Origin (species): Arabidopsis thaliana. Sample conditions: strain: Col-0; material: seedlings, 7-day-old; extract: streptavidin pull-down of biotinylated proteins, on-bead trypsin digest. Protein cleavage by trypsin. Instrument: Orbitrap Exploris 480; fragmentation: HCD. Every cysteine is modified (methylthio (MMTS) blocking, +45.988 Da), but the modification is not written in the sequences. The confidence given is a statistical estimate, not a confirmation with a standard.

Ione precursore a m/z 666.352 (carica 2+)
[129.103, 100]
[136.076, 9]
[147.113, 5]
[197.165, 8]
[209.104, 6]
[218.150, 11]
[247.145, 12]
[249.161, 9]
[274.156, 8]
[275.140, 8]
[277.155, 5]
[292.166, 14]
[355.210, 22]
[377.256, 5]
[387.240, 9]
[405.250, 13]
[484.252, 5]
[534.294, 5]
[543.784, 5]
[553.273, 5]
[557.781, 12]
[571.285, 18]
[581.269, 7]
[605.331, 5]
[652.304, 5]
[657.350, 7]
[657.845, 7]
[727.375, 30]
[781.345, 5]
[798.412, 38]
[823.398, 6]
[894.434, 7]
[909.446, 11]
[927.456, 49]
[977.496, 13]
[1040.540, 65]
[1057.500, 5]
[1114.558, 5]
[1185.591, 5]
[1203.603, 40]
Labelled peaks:
147.113	y1 +K
218.150	y2 +A
355.210	y3 +H
484.252	y4 +E
571.285	y5 +S
727.375	y7 +GV
798.412	y8 +A
927.456	y9 +E
1040.540	y10 +I
1203.603	y11 +Y
292.166	b2 +KY
405.250	b3 +I
534.294	b4 +E
605.331	b5 +A
977.496	b9
1114.558	b10 +H
557.781	b10++
1185.591	b11 +A
129.103	y1-H2O
553.273	y5-H2O
909.446	y9-H2O
274.156	b2-H2O
275.140	b2-NH3
387.240	b3-H2O
377.256	a3
657.350	parent-H2O++
657.845	parent-NH3++
209.104	HA internal
249.161	YI-CO internal
277.155	YI internal
136.076	immonium Y
Best hit: KYIEAGVSEHAK
Confidence: confident
Formula: C59H94N16O19 | Theoretical neutral mass: 1330.6881 Da | Intensity explained: 90% | Cleavages seen: 10 of 11 | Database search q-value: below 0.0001 | Order not shown by the fragments: G6-V7